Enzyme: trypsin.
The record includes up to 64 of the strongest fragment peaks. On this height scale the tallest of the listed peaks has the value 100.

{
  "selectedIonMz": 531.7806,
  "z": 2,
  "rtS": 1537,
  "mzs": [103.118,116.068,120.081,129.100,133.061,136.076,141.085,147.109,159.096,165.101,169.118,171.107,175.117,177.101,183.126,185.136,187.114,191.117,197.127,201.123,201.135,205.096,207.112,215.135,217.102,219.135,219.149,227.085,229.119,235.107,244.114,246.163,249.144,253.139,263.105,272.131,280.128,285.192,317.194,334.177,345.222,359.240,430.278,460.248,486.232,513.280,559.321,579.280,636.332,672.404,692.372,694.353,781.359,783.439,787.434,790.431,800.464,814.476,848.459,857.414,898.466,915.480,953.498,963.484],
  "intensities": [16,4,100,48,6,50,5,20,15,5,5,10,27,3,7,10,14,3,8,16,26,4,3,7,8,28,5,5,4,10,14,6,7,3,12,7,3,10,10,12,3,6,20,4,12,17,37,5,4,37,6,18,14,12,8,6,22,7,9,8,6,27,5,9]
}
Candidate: FDQLELAAR
Confidence in the match: 99%
PTMs: none | Chemical formula: C47H75N13O15 | Monoisotopic mass: 1061.5506 Da | Precursor error: -3.7 ppm | Backbone bonds with an ion: 6 of 8 | Observed mass: 1061.547 Da | Order not shown by the fragments: F1-D2
What each peak is: 120.081 [F immonium] | 175.117 [y1] | 235.107 [a2] | 263.105 [b2] | 317.194 [y3] | 430.278 [y4] | 486.232 [b4-H2O] | 559.321 [y5] | 672.404 [y6] | 783.439 [y7-NH3] | 800.464 [y7] | 898.466 [y8-NH3]